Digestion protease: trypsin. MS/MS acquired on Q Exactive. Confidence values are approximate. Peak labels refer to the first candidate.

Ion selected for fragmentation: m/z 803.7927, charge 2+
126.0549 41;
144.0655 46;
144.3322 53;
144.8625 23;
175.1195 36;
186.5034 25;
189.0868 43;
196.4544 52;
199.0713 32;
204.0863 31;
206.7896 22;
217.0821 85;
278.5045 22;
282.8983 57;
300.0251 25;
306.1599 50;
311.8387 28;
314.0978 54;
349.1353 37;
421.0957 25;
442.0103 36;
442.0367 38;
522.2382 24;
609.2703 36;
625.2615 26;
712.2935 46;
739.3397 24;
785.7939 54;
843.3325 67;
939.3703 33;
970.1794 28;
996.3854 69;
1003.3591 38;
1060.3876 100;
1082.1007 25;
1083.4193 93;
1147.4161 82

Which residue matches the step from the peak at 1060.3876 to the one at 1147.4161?
A gap of 87.0285 fits serine (S), residue mass 87.0320.

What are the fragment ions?
175.1195 → y1
625.2615 → y5
712.2935 → y6
843.3325 → y7
1003.3591 → y8
1060.3876 → y9
1147.4161 → y10
217.0821 → b2
939.3703 → y8-CH4SO
996.3854 → y9-CH4SO
1083.4193 → y10-CH4SO
199.0713 → b2-H2O
314.0978 → b3-H2O
189.0868 → a2

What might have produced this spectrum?
DTDQSGC(cam)MSSSEM(ox)R (0.90) or DTDQSGC(cam)M(ox)SSSEMR (0.05)
Localization is not certain.

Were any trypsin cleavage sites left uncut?
Missed cleavages: none.

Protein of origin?
Calpain-2 catalytic subunit (LOC115597147, A0A671YMV5), residues 615 to 628.

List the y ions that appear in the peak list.
y1, y5, y6, y7, y8, y9 and y10.